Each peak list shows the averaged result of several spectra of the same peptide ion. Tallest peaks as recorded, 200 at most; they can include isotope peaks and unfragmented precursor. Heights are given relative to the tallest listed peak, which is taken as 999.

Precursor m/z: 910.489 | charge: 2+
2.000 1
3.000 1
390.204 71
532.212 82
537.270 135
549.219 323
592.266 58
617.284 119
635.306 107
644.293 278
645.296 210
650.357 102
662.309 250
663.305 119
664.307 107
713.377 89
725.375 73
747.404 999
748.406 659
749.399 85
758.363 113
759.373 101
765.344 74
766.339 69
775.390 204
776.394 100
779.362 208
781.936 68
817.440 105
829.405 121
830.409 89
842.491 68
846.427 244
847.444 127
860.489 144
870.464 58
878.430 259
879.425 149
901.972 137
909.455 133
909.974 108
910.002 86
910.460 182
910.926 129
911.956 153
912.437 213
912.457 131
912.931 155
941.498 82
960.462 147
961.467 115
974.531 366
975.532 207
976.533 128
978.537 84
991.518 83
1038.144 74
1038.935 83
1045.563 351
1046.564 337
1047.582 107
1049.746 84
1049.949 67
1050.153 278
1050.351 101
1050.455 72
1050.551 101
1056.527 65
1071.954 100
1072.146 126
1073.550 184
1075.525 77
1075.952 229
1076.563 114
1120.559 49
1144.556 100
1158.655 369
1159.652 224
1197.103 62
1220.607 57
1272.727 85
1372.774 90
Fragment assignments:
m/z 390.204: y3 +QSR
m/z 537.270: y4 +F
m/z 650.357: y5 +L
m/z 747.404: y6 +P
m/z 860.489: y7 +I
m/z 974.531: y8 +N
m/z 1045.563: y9 +A
m/z 1158.655: y10 +L
m/z 1372.774: y12 +TL
m/z 817.440: y14²⁺ +FN
m/z 549.219: b5
m/z 662.309: b6 +L
m/z 775.390: b7 +L
m/z 846.427: b8 +A
m/z 960.462: b9 +N
m/z 1073.550: b10 +I
m/z 842.491: y7-H2O
m/z 644.293: b6-H2O
m/z 758.363: b7-NH3
m/z 829.405: b8-NH3
m/z 1056.527: b10-NH3
m/z 901.972: precursor-NH3²⁺
m/z 645.296: b6-H2O 13C
m/z 663.305: b6 13C
m/z 748.406: y6 13C
m/z 749.399: y6 13C2
m/z 759.373: b7-NH3 13C
m/z 776.394: b7 13C
m/z 830.409: b8-NH3 13C
m/z 847.444: b8 13C
m/z 961.467: b9 13C
m/z 975.532: y8 13C
m/z 976.533: y8 13C2
m/z 1046.564: y9 13C
m/z 1047.582: y9 13C2
m/z 1159.652: y10 13C
Proposed peptides: {"DAFNTLLANIPLFQSR": 0.99}
Calculated monoisotopic mass: 1818.9628 Da | Intensity explained: 60% | Cleavages seen: 11 of 15 | Residues whose order the peaks leave open: D1-A2, F3-N4, Q14-R16

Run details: Source species: Zea mays. Fragmentation: CID.